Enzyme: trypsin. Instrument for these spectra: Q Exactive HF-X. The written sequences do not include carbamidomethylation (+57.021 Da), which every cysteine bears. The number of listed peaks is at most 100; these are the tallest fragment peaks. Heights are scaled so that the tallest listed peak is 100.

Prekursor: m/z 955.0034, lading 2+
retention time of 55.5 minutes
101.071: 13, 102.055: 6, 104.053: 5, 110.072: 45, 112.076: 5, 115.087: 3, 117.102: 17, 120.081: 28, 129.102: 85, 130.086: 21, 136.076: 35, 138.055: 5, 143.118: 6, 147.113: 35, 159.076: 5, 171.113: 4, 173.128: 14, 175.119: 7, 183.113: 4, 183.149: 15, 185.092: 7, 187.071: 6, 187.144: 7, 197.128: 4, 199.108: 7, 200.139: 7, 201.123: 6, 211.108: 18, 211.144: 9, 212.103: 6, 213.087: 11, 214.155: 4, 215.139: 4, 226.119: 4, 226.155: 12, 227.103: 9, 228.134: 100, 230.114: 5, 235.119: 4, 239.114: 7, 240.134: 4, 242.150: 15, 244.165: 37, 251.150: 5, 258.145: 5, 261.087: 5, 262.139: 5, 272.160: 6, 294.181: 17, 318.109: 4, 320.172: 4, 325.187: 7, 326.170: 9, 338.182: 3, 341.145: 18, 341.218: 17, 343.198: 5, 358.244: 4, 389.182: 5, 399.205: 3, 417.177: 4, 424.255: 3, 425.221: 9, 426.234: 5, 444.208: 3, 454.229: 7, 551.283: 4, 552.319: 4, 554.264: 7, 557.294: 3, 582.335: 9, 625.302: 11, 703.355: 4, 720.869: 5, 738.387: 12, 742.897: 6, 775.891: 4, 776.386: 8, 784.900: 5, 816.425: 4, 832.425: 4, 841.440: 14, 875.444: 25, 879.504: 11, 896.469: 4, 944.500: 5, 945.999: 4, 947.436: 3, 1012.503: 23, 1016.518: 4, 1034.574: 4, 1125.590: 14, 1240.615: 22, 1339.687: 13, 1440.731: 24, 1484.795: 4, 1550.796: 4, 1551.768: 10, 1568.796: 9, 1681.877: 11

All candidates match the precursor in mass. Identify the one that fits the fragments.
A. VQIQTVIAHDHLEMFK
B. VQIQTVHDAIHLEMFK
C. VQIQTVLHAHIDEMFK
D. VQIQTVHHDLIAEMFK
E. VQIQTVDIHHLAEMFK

VQIQTVDIHHLAEMFK, listed as E. Tally of matched b and y ions: 16 for A, 16 for B, 16 for C, 18 for D and 21 for E.

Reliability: high
What each peak is: 101.071 Q immonium, 102.055 E immonium, 104.053 M immonium, 110.072 H immonium, 120.081 F immonium, 129.102 y(1)-H2O, 130.086 y(1)-NH3, 147.113 y(1), 173.128 internal-TV-CO, 183.113 internal-TV-H2O, 200.139 a(2), 201.123 internal-TV, 211.108 b(2)-NH3, 212.103 internal-QT-H2O, 214.155 internal-QI-CO, 228.134 b(2), 230.114 internal-QT, 242.150 internal-QI, 251.150 internal-IH, 294.181 y(2), 325.187 internal-IQT-H2O, 341.218 b(3), 343.198 internal-IQT, 425.221 y(3), 444.208 internal-QTVD, 552.319 b(5)-H2O, 554.264 y(4), 625.302 y(5), 720.869 y(12) 2+, 738.387 y(6), 742.897 b(13) 2+, 775.891 y(13)-H2O 2+, 776.386 y(13)-NH3 2+, 784.900 y(13) 2+, 841.440 y(14) 2+, 875.444 y(7), 896.469 y(15)-H2O 2+, 945.999 parent-H2O 2+, 1012.503 y(8), 1125.590 y(9), 1240.615 y(10), 1339.687 y(11), 1440.731 y(12), 1484.795 b(13), 1551.768 y(13)-NH3, 1568.796 y(13), 1681.877 y(14)